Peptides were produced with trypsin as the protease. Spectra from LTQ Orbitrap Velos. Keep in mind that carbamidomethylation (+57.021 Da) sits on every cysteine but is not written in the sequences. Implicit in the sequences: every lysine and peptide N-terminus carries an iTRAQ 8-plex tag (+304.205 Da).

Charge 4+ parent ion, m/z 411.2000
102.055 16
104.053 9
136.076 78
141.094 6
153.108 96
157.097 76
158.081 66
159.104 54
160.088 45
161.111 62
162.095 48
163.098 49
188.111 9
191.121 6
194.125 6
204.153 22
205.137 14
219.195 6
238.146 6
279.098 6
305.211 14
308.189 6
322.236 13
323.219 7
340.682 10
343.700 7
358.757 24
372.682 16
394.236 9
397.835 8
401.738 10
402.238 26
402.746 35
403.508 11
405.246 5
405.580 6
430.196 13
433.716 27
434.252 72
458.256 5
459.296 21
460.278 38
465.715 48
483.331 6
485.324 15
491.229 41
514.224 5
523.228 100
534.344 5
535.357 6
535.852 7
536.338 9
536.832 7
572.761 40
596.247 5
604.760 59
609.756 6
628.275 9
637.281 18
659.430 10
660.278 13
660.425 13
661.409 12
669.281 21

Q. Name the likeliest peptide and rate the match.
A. EYDADM(ox)HRER
Confidence: 90%

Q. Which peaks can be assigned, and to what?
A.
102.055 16 E immonium
104.053 9 M immonium
136.076 78 Y immonium
141.094 6 ?
153.108 96 ?
157.097 76 ?
158.081 66 ?
159.104 54 ?
160.088 45 ?
161.111 62 ?
162.095 48 ?
163.098 49 ?
188.111 9 ?
191.121 6 ?
194.125 6 ?
204.153 22 ?
205.137 14 ?
219.195 6 ?
238.146 6 ?
279.098 6 ?
305.211 14 whole tag
308.189 6 ?
322.236 13 ?
323.219 7 ?
340.682 10 y5-CH4SO 2+
343.700 7 ?
358.757 24 ?
372.682 16 y5 2+
394.236 9 ?
397.835 8 ?
401.738 10 ?
402.238 26 ?
402.746 35 ?
403.508 11 y9 3+
405.246 5 ?
405.580 6 ?
430.196 13 y6 2+
433.716 27 y7-CH4SO 2+
434.252 72 b1
458.256 5 ?
459.296 21 ?
460.278 38 ?
465.715 48 y7 2+
483.331 6 ?
485.324 15 ?
491.229 41 y8-CH4SO 2+
514.224 5 y8-H2O 2+
523.228 100 y8 2+
534.344 5 ?
535.357 6 ?
535.852 7 ?
536.338 9 ?
536.832 7 ?
572.761 40 y9-CH4SO 2+
596.247 5 y9-NH3 2+
604.760 59 y9 2+
609.756 6 ?
628.275 9 ?
637.281 18 ?
659.430 10 ?
660.278 13 ?
660.425 13 ?
661.409 12 ?
669.281 21 ?